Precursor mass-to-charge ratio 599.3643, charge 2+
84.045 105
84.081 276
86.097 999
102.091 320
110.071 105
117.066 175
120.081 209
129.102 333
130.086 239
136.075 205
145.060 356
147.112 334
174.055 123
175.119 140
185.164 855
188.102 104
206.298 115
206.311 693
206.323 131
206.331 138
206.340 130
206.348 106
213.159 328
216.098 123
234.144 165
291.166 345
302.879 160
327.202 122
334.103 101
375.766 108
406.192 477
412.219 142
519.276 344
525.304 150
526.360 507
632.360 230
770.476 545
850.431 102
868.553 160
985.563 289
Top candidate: LVNTPSVQLVK
How sure: 99%
PTMs: none | Elemental formula: C54H96N14O16 | Precursor mass error: +1.0 ppm | Cleavages seen: 5 of 10 | From protein: [Pyruvate dehydrogenase (acetyl-transferring)] kinase isozyme 4, mitochondrial (Pdk4, O70571) | Taxon: Mus musculus | Precursor neutral mass: 1196.714 Da
Annotated peaks:
147.11 y1
770.48 y7
985.56 y9
213.16 b2
327.20 b3
525.30 b5
129.10 y1-H2O
130.09 y1-NH3
185.16 a2
412.22 internal VNTP
84.05 imm Q-NH3
84.08 imm K-NH3
86.10 imm L/I

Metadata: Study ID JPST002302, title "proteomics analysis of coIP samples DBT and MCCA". Biological source: Mus musculus. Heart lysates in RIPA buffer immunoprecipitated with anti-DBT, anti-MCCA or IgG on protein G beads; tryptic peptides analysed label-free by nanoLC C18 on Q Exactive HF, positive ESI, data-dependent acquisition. The sample: treatment: IgG control pull-down. Digestion protease: trypsin. Ions fragmented via HCD.